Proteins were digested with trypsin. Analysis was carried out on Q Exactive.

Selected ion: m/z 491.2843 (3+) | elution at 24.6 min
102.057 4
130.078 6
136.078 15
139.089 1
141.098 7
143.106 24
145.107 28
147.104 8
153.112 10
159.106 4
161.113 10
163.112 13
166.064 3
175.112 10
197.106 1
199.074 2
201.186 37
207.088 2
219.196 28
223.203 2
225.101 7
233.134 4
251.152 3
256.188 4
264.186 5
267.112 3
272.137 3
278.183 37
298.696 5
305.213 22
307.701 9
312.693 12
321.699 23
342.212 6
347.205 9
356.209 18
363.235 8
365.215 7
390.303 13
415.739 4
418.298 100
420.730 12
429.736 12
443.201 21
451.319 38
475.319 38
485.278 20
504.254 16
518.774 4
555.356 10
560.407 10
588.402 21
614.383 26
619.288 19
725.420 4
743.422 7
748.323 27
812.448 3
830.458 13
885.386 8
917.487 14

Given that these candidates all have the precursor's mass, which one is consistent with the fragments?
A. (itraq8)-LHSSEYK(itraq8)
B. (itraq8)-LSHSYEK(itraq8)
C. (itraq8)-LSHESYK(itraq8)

A

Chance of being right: 99%
Annotation: 102.057: immonium E; 136.078: immonium Y; 207.088: internal HS-H2O; 225.101: internal HS; 278.183: b2²⁺; 305.213: whole tag; 312.693: b3-H2O²⁺; 321.699: b3²⁺; 356.209: b4-H2O²⁺; 365.215: b4²⁺; 390.303: a1; 415.739: y4²⁺; 418.298: b1; 420.730: b5-H2O²⁺; 429.736: b5²⁺; 451.319: y1; 485.278: precursor-H2O³⁺; 518.774: y6-H2O²⁺; 555.356: b2; 614.383: y2; 725.420: y3-H2O; 743.422: y3; 812.448: y4-H2O; 830.458: y4; 917.487: y5
Likely co-fragmented peptide: (itraq8)-LGIHEDSQNR, charge 3, m/z 491.60; its peaks: 475.319: b2; 504.254: y4; 588.402: b3; 748.323: y6; 885.386: y7